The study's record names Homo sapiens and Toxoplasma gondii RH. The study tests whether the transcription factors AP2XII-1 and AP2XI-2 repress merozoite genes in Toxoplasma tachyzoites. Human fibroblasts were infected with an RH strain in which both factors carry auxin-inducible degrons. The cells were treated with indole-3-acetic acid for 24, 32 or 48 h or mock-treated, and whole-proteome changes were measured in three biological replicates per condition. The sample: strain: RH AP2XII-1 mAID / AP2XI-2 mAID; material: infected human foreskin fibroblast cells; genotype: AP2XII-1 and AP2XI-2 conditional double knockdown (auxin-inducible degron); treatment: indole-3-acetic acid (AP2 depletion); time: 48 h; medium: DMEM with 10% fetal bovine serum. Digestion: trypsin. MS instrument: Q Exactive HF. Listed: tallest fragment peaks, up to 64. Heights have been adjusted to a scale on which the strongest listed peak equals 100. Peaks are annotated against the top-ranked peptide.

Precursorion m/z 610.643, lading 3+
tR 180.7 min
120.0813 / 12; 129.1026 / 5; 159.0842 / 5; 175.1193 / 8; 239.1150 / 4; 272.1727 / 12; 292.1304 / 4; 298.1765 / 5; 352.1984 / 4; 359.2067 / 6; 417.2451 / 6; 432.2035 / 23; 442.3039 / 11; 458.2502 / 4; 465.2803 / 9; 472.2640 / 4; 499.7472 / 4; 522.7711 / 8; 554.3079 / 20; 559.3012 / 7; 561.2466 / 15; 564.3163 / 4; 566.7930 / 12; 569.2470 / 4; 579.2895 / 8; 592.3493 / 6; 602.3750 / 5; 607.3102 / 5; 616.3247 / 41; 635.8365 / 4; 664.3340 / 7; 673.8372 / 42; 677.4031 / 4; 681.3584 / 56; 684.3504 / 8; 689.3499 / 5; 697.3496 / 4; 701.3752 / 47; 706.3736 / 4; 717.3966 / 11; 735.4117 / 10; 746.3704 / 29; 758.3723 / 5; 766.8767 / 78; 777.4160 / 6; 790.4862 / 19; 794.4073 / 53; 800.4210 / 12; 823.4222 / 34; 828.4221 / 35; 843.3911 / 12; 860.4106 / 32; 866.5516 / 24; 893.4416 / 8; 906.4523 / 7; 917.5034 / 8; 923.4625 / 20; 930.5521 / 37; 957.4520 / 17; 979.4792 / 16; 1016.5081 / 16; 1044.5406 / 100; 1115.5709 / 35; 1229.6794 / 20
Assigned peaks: 175.12 [y1 +R] | 602.38 [y5] | 717.40 [y6 +D] | 359.21 [y6^2] | 566.79 [y11^2] | 616.32 [y12^2 +V] | 673.84 [y13^2 +D] | 766.88 [y14^2 +W] | 823.42 [y15^2 +L] | 298.18 [b3 +SPL] | 472.26 [y4-NH3] | 758.37 [y14-NH3^2]
Putative peptide: SPLWDVSAAADDLTGRR (confidence 99%)
Molecular formula: C78H124N24O27
Theoretical neutral mass: 1828.9068 Da
Share of listed intensity explained: 23%
Backbone bonds with an ion: 8 of 16
From protein: Transmembrane protein (BN1205_056640, V4ZDB4)
Residues: 1047-1063
Observed mass: 1828.907 Da
Stretches of unproven order: S1-P2, S7-D11, L13-R16